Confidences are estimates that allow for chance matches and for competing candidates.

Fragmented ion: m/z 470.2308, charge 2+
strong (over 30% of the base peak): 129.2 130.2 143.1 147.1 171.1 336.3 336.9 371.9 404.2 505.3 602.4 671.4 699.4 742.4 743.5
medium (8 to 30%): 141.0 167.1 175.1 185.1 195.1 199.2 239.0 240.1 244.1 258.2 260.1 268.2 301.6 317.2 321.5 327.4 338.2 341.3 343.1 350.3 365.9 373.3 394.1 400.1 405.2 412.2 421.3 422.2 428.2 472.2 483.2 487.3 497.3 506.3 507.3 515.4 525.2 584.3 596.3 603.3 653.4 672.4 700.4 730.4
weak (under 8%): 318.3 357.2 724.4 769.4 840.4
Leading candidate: VAS(+79.97)PTSGLK [confident]
Formula: C37H67N10O16P
Calculated monoisotopic mass: 938.4474 Da
Error: -0.4 ppm
Cleavages seen: 8 of 8
Order not fixed by the main ion series: none
Fragment assignments: y1-18 129.2, a2 143.1, y1 147.1, b2 171.1, b3-98 240.1, y2 260.1, y3 317.2, y7-98^2 336.3, b3 338.2, y8-98^2 371.9, y4 404.2, y4 13C 405.2, y5-18 487.3, y5 505.3, y5 13C 506.3, b6-98 525.2, y6 602.4, y6 13C 603.3, y7-98 671.4, y7-98 13C 672.4, y8-98 742.4, y8-98 13C 743.5, y7 769.4, y8 840.4

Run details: Origin (species): Mus musculus. What were the spectra measured on? Orbitrap Fusion Lumos. Fragment masses are of low resolution, good to about 0.5 m/z.